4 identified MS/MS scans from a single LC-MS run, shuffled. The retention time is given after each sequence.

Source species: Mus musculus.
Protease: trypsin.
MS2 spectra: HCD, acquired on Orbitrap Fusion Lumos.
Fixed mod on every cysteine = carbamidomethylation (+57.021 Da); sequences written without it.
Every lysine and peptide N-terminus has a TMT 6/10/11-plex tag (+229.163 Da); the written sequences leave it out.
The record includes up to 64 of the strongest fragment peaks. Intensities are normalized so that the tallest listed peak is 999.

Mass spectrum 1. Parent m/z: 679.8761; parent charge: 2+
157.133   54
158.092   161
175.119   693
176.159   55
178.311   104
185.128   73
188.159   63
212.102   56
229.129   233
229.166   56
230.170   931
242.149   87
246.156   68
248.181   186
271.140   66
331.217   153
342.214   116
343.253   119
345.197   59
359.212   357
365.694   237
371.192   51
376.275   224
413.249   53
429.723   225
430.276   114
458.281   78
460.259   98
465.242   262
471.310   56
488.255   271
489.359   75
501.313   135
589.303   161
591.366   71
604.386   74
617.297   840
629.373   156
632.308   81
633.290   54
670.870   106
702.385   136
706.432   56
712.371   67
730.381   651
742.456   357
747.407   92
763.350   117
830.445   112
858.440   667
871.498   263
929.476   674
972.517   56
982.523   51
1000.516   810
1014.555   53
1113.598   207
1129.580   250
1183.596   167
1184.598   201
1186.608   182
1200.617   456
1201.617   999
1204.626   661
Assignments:
175.119 y1
246.156 y2
430.276 y4
501.313 y5
629.373 y6
742.456 y7
871.498 y8
359.212 b1
488.255 b2
617.297 b3
730.381 b4
858.440 b5
929.476 b6
1000.516 b7
1113.598 b8
158.092 y1-NH3
229.129 y2-NH3
342.214 y3-NH3
413.249 y4-NH3
712.371 b4-H2O
331.217 a1
460.259 a2
589.303 a3
702.385 a4
830.445 a5
972.517 a7
670.870 precursor-H2O^2+
157.133 internal-AL-CO
185.128 internal-AL
242.149 internal-LQ
271.140 internal-QAA
371.192 internal-ELQ
230.170 whole tag
Hits:
#1 EEELQAALAR (99%)
RT: 67.2 min

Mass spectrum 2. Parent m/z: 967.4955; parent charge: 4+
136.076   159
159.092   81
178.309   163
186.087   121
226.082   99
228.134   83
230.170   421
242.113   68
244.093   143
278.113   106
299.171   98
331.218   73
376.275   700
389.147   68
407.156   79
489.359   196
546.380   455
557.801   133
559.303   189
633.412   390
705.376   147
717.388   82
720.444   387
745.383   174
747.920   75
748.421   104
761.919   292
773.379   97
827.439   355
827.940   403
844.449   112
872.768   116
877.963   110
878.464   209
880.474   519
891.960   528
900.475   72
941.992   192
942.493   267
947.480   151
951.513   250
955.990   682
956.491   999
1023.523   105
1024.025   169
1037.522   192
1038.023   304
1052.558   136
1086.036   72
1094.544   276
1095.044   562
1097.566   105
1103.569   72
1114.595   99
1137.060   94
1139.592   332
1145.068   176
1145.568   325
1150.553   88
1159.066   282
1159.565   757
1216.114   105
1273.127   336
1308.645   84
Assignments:
376.275 y1
489.359 y2
546.380 y3
633.412 y4
720.444 y5
880.474 y6
951.513 y7
1052.558 y8
1139.592 y9
331.218 b1
559.303 b3
745.383 b4
844.449 b5
1114.595 b7
557.801 b7^2+
705.376 b10^2+
761.919 b11^2+
827.439 b12^2+
891.960 b13^2+
955.990 b14^2+
1037.522 b15^2+
1094.544 b16^2+
1159.066 b17^2+
1097.566 b7-NH3
947.480 b14-NH3^2+
1086.036 b16-NH3^2+
1150.553 b17-NH3^2+
717.388 a4
186.087 internal-NA
226.082 internal-NE-H2O
228.134 internal-IN
244.093 internal-NE
278.113 internal-YN
299.171 internal-INA
389.147 internal-MEQ
407.156 internal-YNE
136.076 Imm-Y
159.092 Imm-W
230.170 whole tag
827.940 b12^2+ M+1
956.491 b14^2+ M+1
1038.023 b15^2+ M+1
1095.044 b16^2+ M+1
1159.565 b17^2+ M+1
Hits:
#1 TNNWVNRPPTLMEQYNEINAISTACSSGLK (99%)
RT: 107.4 min

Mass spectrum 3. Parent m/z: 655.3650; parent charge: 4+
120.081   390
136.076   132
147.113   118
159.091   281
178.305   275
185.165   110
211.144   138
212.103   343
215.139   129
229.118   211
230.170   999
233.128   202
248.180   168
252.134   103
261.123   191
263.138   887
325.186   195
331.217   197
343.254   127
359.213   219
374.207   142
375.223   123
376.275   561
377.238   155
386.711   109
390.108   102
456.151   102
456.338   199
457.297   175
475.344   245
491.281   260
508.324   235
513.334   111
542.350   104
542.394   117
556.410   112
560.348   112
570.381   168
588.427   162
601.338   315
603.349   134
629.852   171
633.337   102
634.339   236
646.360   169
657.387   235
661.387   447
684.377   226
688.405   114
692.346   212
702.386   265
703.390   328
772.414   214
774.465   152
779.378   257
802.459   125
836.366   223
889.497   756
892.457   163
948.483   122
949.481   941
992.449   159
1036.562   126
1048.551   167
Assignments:
376.275 y1
513.334 y2
657.387 y4
772.414 y5
386.711 y5^2+
629.852 y9^2+
377.238 b1
491.281 b2
661.387 b4
774.465 b5
889.497 b6
1036.562 b7
325.186 internal-PNL
374.207 internal-LPY
120.081 Imm-F
136.076 Imm-Y
230.170 whole tag
Hits:
#1 FNLGLDFPNLPYLIDGSHK (99%)
RT: 125.1 min

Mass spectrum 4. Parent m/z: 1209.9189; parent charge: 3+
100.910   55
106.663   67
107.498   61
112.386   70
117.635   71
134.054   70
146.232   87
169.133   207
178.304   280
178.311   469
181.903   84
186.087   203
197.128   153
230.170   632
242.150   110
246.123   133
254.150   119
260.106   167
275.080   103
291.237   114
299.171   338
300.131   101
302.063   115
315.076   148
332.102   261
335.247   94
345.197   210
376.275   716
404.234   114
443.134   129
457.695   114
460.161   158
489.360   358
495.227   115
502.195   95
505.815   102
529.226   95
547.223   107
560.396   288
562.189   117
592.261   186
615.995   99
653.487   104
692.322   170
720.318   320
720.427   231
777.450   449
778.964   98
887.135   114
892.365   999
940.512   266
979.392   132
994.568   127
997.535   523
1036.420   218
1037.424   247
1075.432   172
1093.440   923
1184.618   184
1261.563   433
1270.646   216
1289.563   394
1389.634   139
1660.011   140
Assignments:
376.275 y1
489.360 y2
560.396 y3
720.427 y4
777.450 y5
940.512 y6
997.535 y7
1270.646 y9
345.197 b1
592.261 b3
720.318 b4
892.365 b6
979.392 b7
1036.420 b8
1093.440 b9
1289.563 b11
1075.432 b9-H2O
404.234 a2
692.322 a4
1261.563 a11
169.133 internal-PV-CO
186.087 internal-QG
197.128 internal-PV
242.150 internal-QL
254.150 internal-GPV
260.106 internal-VC
275.080 internal-CN
299.171 internal-GQL
300.131 internal-NGQ
332.102 internal-CNG
460.161 internal-CNGQ
230.170 whole tag
1037.424 b8 M+1
Hits:
#1 DSCQGDSGGPVVCNGQLQGIVSWGYGCALK (99%)
RT: 117.5 min